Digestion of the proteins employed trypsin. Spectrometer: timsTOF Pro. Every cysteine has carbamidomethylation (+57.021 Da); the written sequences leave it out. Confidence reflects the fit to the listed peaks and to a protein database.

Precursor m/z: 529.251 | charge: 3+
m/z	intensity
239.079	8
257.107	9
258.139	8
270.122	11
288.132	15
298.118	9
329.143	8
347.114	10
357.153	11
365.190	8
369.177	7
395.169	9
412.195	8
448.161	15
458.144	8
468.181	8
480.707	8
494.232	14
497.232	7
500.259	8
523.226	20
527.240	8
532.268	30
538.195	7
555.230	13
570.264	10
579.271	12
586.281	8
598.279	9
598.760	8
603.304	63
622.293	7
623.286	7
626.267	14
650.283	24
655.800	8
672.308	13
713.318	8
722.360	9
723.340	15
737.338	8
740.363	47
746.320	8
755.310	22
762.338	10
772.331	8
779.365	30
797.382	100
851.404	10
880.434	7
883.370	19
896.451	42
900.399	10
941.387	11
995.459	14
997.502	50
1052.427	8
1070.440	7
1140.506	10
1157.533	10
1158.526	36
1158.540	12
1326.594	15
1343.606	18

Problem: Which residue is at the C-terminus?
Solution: Residue: lysine (K).

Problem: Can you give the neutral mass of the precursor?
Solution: Evaluating 3 × (m/z − 1.00728) gives 1584.731 Da.

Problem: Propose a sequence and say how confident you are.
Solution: IEWCTVGHAEQQK, 0.99

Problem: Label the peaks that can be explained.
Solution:
797.382	y_7
603.304	y_5
997.502	y_9
740.363	y_6
896.451	y_8
532.268	y_4
779.365	y_7-H2O
1343.606	y_11
448.161	WCT internal
1326.594	y_11-NH3
723.340	y_6-NH3
672.308	y_11++
579.271	y_10++
1158.540	y_10 13C
1140.506	y_10-NH3
570.264	y_10-H2O++
347.114	WC internal
1157.533	y_10
722.360	y_6-H2O
329.143	AEQ internal
586.281	y_5-NH3
365.190	VGHA internal
258.139	y_2-NH3

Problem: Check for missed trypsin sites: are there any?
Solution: None were missed.

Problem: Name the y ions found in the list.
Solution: y4, y5, y6, y7, y8, y9, y10 and y11.